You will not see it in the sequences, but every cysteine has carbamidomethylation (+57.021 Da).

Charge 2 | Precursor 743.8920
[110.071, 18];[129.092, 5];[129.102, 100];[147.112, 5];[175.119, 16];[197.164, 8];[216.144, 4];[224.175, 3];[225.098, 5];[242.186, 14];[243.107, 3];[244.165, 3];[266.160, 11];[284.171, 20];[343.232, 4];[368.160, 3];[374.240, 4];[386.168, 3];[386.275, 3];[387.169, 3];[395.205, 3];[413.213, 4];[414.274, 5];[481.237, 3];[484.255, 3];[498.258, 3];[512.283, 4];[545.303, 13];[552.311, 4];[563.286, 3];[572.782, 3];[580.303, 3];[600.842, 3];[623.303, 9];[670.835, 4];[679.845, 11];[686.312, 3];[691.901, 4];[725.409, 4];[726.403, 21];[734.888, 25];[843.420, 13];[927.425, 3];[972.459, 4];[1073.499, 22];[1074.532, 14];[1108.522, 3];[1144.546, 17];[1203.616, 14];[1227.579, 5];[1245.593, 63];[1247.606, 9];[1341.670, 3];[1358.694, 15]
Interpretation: KITATETTEVEHK
Chance of being right: 0.99
Alternative assignments: none found
PTMs: none | Molecular formula: C63H107N17O24 | Theoretical neutral mass: 1485.7675 Da | Error: +1.3 ppm | Matched intensity: 73% | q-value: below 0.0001 | Observed mass: 1485.769 Da | Stretches of unproven order: T7-E9
Labelled peaks:
110.071  imm. H
129.102  y1-H2O
147.112  y1
224.175  b2-H2O
242.186  b2
266.160  y2-H2O
284.171  y2
343.232  b3
386.275  a4
395.205  y3-H2O
413.213  y3
414.274  b4
512.283  y4
572.782  y10++
623.303  y11++
670.835  b12++
679.845  y12++
734.888  prec-H2O++
843.420  y7
972.459  y8
1073.499  y9
1144.546  y10
1203.616  b11
1227.579  y11-H2O
1245.593  y11
1341.670  y12-NH3
1358.694  y12

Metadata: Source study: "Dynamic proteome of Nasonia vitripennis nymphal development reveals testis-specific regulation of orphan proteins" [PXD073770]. The sample analysed here came from Nasonia vitripennis. Proteins were proteolysed with trypsin. Tandem mass spectra were obtained on Q Exactive HF.